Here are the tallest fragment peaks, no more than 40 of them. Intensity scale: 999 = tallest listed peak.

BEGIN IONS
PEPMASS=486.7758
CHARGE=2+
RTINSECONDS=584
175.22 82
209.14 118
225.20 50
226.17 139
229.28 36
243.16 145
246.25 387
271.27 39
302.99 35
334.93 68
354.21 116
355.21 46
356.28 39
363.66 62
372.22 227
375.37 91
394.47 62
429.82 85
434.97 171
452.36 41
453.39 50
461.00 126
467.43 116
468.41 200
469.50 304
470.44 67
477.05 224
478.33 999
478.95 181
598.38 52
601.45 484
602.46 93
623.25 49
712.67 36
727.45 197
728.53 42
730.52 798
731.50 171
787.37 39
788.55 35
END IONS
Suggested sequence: NKEILEAR
Match confidence: 50%
Also possible: NKEIIEAR [50%]
Measured neutral mass: 971.537 Da
Ions assigned, assuming the first:
mz,ion
175.22,y(1)
246.25,y(2)
375.37,y(3)
601.45,y(5)
730.52,y(6)
429.82,y(7)^2+
243.16,b(2)
372.22,b(3)
598.38,b(5)
727.45,b(6)
229.28,y(2)-NH3
225.20,b(2)-H2O
226.17,b(2)-NH3
354.21,b(3)-H2O
467.43,b(4)-H2O
468.41,b(4)-NH3
602.46,y(5) iso1
728.53,b(6) iso1
731.50,y(6) iso1

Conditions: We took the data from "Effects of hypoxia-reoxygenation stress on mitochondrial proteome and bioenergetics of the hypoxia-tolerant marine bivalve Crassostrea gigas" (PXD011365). Species of origin: Magallana gigas. Digestion was done with trypsin. Which fragmentation method? CID. The fragment scans are low resolution (about ±0.5 m/z).